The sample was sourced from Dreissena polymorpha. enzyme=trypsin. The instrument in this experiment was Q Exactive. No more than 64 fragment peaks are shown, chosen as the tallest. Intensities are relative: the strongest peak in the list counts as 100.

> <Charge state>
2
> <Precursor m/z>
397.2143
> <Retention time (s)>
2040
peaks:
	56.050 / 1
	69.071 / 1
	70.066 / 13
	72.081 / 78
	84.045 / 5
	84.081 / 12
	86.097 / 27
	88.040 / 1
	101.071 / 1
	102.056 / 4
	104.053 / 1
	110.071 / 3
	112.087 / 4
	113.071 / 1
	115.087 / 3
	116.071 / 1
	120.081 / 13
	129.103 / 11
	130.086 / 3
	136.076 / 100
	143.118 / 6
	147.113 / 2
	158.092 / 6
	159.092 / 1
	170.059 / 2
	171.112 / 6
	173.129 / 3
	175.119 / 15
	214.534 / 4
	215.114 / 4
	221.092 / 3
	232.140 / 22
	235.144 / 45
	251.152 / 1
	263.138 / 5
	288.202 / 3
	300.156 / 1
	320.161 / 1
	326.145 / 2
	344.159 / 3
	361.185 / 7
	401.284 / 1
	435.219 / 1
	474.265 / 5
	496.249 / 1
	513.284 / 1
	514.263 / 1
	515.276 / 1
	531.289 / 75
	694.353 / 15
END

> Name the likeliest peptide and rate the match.
VYGLEGR [0.99]

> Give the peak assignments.
72.081 = imm V; 84.045 = imm E-H2O; 86.097 = imm L/I; 102.056 = imm E; 112.087 = imm R-NH3; 136.076 = imm Y; 143.118 = int GL-CO; 158.092 = y1-NH3; 171.112 = int GL; 175.119 = y1; 215.114 = y2-NH3; 221.092 = int YG; 232.140 = y2; 235.144 = a2; 263.138 = b2; 300.156 = int GLE; 320.161 = b3; 344.159 = y3-NH3; 361.185 = y3; 474.265 = y4; 513.284 = y5-H2O; 514.263 = y5-NH3; 531.289 = y5; 694.353 = y6

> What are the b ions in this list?
b2 and b3.

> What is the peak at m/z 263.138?
Assignment for m/z 263.138: b2, i.e. the first 2 residues (VY), charge 1+.